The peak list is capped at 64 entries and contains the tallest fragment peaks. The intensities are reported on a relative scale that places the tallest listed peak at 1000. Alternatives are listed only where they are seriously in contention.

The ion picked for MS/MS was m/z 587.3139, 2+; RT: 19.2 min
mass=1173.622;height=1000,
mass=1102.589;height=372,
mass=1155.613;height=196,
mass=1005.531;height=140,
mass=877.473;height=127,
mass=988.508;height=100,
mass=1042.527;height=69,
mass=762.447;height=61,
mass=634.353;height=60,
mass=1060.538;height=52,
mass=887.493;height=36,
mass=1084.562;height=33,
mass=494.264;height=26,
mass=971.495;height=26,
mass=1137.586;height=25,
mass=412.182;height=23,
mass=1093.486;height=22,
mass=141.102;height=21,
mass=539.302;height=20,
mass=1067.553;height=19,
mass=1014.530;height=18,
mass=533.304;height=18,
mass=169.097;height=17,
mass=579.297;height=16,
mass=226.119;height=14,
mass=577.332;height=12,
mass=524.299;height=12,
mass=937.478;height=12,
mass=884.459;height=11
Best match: APQDKTSRSAL
Est. probability: 0.99
Runners-up: -
Calculated monoisotopic mass: 1172.6149 Da
Intensity explained: 82%
Bond coverage: 9 of 10
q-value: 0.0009
Source protein: Ankyrin repeat and SAM domain-containing protein 6 (ANKS6, Q68DC2)
Position in protein: 502-512
Protein's organism: Homo sapiens
Observed mass: 1172.613 Da
Order not shown by the fragments: S7-R8
Explained peaks:
141.102,a2+
169.097,b2+
226.119,internal PQ
412.182,b4+
494.264,y9-H2O++
533.304,y5+
634.353,y6+
762.447,y7+
877.473,y8+
884.459,b8+
971.495,b9+
988.508,y9-NH3+
1005.531,y9+
1014.530,a10+
1042.527,b10+
1102.589,y10+
1173.622,precursor+

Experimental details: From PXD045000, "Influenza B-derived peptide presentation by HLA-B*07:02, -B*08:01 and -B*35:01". In terms of species, the sample is from Homo sapiens. Sample conditions: strain: C1R.B*07:02; material: B-lymphoblastoid cells; genotype: transfected with HLA-B*07:02; treatment: uninfected; extract: HLA class I peptides immunopurified with W6/32 antibody; fraction: pool 6. Protease: none. Recorded on Q Exactive.